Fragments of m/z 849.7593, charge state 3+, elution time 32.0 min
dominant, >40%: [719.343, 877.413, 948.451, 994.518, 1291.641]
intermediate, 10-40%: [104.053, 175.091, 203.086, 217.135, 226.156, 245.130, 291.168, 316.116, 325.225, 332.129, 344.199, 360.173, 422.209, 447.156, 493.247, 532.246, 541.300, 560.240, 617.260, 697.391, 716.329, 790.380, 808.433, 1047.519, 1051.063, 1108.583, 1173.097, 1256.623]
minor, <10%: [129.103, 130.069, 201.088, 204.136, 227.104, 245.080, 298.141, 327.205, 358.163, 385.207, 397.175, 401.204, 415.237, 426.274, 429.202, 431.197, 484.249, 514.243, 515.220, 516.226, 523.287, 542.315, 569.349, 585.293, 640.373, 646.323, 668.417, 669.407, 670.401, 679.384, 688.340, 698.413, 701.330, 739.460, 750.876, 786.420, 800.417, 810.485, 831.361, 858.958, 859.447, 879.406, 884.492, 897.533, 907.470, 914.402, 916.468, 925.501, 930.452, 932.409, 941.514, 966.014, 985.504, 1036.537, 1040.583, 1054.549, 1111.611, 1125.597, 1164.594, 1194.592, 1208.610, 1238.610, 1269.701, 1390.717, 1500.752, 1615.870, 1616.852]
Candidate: MAEDLGVDTPKVPFVASAPEAMSGK (prob. 99%)
PTMs: none | Elemental formula: C111H179N27O37S2 | Theoretical neutral mass: 2546.2397 Da | Precursor mass error: +6.4 ppm | Share of listed intensity explained: 84% | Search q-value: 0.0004 | Neutral mass: 2546.256 Da | Peptide ends: one end was not made by the enzyme | Order not shown by the fragments: P10-K11, P19-E20, G24-K25
Fragment annotation: 204.14 is y2, 291.17 is y3, 422.21 is y4, 493.25 is y5, 719.34 is y7, 360.17 is y7++, 790.38 is y8, 877.41 is y9, 948.45 is y10, 1047.52 is y11, 1194.59 is y12, 1291.64 is y13, 646.32 is y13++, 1390.72 is y14, 1615.87 is y16, 808.43 is y16++, 858.96 is y17++, 916.47 is y18++, 966.01 is y19++, 994.52 is y20++, 1051.06 is y21++, 1108.58 is y22++, 1173.10 is y23++, 1208.61 is y24++, 203.09 is b2, 332.13 is b3, 447.16 is b4, 560.24 is b5, 617.26 is b6, 716.33 is b7, 831.36 is b8, 932.41 is b9, 1256.62 is b12, 1500.75 is b14, 750.88 is b14++, 800.42 is b15++, 129.10 is y1-H2O, 701.33 is y7-H2O, 907.47 is y18-H2O++, 985.50 is y20-H2O++, 1164.59 is y23-NH3++, 914.40 is b9-H2O, 1238.61 is b12-H2O, 175.09 is a2, 532.25 is a5, 688.34 is a7, 201.09 is internal AE, 217.14 is internal PF-CO, 226.16 is internal PK, 227.10 is internal PE, 245.08 is internal ED, 245.13 is internal PF, 298.14 is internal APE, 316.12 is internal AED, 325.23 is internal PKV, 327.21 is internal TPK, 344.20 is internal VPF, 358.16 is internal EDL, 385.21 is internal DLGV, 415.24 is internal PFVA, 426.27 is internal TPKV, 429.20 is internal AEDL, 569.35 is internal PKVPF, 668.42 is internal PKVPFV, 104.05 is Imm-M

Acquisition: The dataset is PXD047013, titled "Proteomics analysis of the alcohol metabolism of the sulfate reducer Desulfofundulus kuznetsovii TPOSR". The analysed material came from Desulfofundulus sp. TPOSR. Conditions of this sample: strain: TPOSR (DSM 110707); genome: GCF_011393055.1; material: cells; treatment: methanol (20 mM) as electron donor; time: mid-exponential phase. The digest was prepared with trypsin. Spectra were recorded on Orbitrap Exploris 480 using HCD fragmentation.